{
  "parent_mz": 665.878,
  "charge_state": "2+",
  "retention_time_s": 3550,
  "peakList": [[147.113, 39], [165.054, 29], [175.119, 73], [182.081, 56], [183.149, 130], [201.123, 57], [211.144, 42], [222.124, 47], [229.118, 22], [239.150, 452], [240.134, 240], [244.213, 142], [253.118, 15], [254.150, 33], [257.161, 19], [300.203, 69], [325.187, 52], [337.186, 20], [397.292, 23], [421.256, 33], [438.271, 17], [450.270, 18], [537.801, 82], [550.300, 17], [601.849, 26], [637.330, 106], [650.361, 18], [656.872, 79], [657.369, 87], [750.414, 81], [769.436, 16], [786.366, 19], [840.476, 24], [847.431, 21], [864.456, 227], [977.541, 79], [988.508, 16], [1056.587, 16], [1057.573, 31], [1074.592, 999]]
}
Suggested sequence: QKPINLSEFVR
Probability: 99%
Other candidates: nothing close
Modifications: none | Molecular formula: C60H99N17O17 | Theoretical neutral mass: 1329.7405 Da | Matched intensity: 84% | Organism: Entamoeba histolytica | Neutral mass: 1329.741 Da | Order not fixed by the main ion series: none
What each peak is: 175.119 y1, 183.149 internal PI-CO, 201.123 internal LS, 211.144 internal PI, 239.150 b2-H2O, 240.134 b2-NH3, 257.161 b2, 325.187 internal PIN, 337.186 b3-NH3, 421.256 y3, 438.271 internal PINL, 450.270 b4-NH3, 537.801 y9(2+), 550.300 y4, 601.849 y10(2+), 637.330 y5, 656.872 precursor-H2O(2+), 657.369 precursor-NH3(2+), 750.414 y6, 847.431 y7-NH3, 864.456 y7, 977.541 y8, 1056.587 y9-H2O, 1057.573 b9, 1074.592 y9

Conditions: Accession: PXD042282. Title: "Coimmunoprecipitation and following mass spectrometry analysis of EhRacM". The sample derives from Entamoeba histolytica HM-1:IMSS. Proteolysis: trypsin. Spectra from Orbitrap Fusion Lumos.